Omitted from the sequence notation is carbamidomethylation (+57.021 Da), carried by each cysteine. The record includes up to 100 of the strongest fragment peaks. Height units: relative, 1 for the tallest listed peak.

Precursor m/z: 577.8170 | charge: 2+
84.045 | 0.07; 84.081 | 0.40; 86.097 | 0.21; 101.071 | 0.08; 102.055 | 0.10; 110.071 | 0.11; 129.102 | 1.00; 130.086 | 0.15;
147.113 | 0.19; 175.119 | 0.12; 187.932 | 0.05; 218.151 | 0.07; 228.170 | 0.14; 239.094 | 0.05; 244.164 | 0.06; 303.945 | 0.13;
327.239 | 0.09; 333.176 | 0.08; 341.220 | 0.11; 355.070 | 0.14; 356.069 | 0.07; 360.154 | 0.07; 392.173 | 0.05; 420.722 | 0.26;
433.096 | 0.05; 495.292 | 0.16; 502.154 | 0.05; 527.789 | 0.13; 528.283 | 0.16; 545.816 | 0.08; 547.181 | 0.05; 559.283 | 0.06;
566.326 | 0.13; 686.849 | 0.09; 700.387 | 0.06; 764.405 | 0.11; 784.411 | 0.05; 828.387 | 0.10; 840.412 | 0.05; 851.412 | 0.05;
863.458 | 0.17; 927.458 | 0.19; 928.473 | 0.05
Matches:
#1 VKVM[Oxidation]DAPGPPK (confidence 0.99)
Modifications: oxidation on M4 | Chemical formula: C51H87N13O15S | Calculated mass: 1153.6165 Da | Error: +2.5 ppm | Cleavages seen: 8 of 10 | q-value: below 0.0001 | Order not shown by the fragments: M4-D5, P7-G8
Interpreted peaks: y1+ +K = 147.113, y2+ +P = 244.164, y3+ +P = 341.220, y5+ +PG = 495.292, y6+ +A = 566.326, y8+ +M[Oxidation]D = 828.387, y9+ +V = 927.458, y10++ +K = 528.283, b2+ +VK = 228.170, b3+ +V = 327.239, y1-H2O+ = 129.102, y1-NH3+ = 130.086, y9-CH4SO+ = 863.458, parent-CH4SO++ = 545.816, K-NH3 immonium = 84.081

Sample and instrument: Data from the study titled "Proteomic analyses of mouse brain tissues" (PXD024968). The origin of the sample is Mus musculus. The digest was prepared with trypsin. Spectra were acquired by HCD fragmentation; the instrument was Q Exactive HF.